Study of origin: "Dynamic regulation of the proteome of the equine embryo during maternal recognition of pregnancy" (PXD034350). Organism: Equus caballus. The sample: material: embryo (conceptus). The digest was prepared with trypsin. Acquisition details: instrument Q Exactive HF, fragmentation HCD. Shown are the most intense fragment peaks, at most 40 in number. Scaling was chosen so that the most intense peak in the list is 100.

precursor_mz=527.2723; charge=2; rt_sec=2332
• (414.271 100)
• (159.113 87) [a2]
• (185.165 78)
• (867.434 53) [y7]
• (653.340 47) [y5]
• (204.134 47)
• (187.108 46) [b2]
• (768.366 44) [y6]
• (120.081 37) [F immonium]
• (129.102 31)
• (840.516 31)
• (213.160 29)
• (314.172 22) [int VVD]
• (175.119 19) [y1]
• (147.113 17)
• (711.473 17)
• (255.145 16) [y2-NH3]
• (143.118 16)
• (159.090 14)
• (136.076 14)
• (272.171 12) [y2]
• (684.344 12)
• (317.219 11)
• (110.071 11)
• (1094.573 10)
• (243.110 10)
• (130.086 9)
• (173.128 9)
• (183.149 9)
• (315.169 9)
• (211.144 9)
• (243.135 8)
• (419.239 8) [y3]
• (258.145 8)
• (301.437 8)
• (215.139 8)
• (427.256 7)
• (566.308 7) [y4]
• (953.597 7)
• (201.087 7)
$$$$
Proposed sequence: SVVDSFFPR (99%)
Modifications: none
Molecular formula: C49H72N12O14
Calculated mass: 1052.5291 Da
Precursor mass error: +0.9 ppm
Intensity explained: 42%
Bonds covered: 7 of 8
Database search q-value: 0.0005
Organism: Equus caballus
Order taken from the database: S1-V2